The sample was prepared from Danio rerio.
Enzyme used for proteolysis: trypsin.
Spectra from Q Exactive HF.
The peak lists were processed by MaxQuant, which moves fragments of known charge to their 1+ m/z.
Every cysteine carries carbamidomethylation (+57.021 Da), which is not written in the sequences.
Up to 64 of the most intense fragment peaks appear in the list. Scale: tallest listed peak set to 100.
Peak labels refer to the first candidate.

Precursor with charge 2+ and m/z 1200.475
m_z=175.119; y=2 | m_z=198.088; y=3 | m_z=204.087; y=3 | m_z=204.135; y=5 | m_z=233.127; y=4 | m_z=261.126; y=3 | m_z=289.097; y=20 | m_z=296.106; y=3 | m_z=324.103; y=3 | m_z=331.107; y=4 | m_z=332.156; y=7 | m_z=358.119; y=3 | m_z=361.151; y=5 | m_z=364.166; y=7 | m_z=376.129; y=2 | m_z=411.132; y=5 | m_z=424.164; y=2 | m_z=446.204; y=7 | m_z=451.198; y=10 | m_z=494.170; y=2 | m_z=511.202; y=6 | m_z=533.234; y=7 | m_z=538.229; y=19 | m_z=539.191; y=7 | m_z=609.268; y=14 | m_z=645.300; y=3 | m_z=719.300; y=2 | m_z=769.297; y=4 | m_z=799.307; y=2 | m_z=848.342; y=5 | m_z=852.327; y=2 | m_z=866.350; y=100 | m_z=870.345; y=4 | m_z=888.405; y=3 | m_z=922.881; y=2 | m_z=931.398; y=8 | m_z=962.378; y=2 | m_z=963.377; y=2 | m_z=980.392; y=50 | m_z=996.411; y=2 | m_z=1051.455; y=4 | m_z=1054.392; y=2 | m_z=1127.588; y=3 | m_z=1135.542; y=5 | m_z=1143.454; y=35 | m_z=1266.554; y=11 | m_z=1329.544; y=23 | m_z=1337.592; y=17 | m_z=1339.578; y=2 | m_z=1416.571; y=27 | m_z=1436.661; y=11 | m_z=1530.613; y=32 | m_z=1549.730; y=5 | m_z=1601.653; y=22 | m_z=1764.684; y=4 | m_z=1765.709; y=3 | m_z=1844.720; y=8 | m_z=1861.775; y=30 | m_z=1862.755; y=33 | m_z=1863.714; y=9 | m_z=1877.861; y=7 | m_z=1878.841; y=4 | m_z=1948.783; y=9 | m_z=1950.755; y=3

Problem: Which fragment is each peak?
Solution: 204.135 y(2), 233.127 internal-PY-CO, 261.126 internal-PY, 289.097 b(3), 296.106 internal-CY-CO, 324.103 internal-CY, 364.166 y(3), 411.132 internal-CYS, 446.204 internal-PYAN, 451.198 y(4), 511.202 a(5), 533.234 internal-PYANS, 538.229 y(5), 539.191 b(5), 609.268 y(6), 769.297 y(7), 799.307 b(7), 848.342 y(8)-H2O, 852.327 b(8)-H2O, 866.350 y(8), 870.345 b(8), 922.881 y(16)-NH3^2, 931.398 y(16)^2, 962.378 y(9)-H2O, 963.377 y(9)-NH3, 980.392 y(9), 1054.392 b(10)-NH3, 1143.454 y(10), 1329.544 y(11), 1416.571 y(12), 1530.613 y(13), 1601.653 y(14), 1844.720 b(16)-H2O, 1861.775 y(16), 1948.783 y(17)

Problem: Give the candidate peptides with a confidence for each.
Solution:
- GACYSPYANSWYNPCASSCGK - very high